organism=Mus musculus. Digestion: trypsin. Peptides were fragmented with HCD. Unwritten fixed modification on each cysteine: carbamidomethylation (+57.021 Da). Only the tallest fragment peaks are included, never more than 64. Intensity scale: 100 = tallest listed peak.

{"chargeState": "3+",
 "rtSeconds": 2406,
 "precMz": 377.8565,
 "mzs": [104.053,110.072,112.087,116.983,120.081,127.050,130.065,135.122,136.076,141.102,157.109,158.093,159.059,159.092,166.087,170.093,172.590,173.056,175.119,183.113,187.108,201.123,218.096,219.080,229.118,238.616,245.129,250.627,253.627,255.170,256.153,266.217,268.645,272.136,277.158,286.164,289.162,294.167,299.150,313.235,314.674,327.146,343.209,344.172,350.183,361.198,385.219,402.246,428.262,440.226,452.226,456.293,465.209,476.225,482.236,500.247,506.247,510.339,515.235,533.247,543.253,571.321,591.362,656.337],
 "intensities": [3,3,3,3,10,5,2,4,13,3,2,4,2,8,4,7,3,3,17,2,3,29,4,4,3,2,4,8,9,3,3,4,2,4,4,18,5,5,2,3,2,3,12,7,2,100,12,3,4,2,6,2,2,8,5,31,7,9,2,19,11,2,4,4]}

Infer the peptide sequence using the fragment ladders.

Precursor neutral mass is 1130.548 Da (m/z 377.8565, charge state 3+).

y series, reading in from the C-terminus, initial value water plus a proton (19.018):
y1 175.119: +156.101 = R
y2 361.198: +186.079 = W
y3 476.225: +115.027 = D
y4 533.247: +57.022 = G
From the end of the y ladder to the whole peptide (MH+): 598.31 = a stretch that the mass alone does not identify

b ions, from the N-terminus, starting at a proton (1.007):
b2 229.118: +228.111 = tentatively D + L/I, or E + V, or M + P, order unknown
b3 385.219: +156.101 = R
b4 500.247: +115.028 = D
b(n) 656.337: +156.090 = tentatively R, or G + V, order unknown
Last b ion to MH+ minus water: 457.21 = a stretch that the mass alone does not identify

Between the cleavages of b 500.247 and y 533.247, by the precursor mass: 99.07 = V

Reading, N- to C-terminus: <228.111>RDVGDWR (unresolved stretches are given as masses).

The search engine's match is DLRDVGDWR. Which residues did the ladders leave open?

228.111 = DL (calculated 228.111)
Its calculated mass is 1130.547 Da, and the precursor gives 1130.548.

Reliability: confident
Fragment annotation: 175.12 y1 +R, 361.20 y2 +W, 476.23 y3 +D, 238.62 y3(2+), 533.25 y4 +G, 452.23 y7(2+) +RDV, 229.12 b2 +DL, 385.22 b3 +R, 500.25 b4 +D, 250.63 b4(2+), 656.34 b6 +VG, 157.11 y1-H2O, 158.09 y1-NH3, 344.17 y2-NH3, 172.59 y2-NH3(2+), 515.24 y4-H2O, 482.24 b4-H2O, 201.12 a2, 173.06 internal-GD, 272.14 internal-RD, 112.09 Imm-R-NH3, 159.09 Imm-W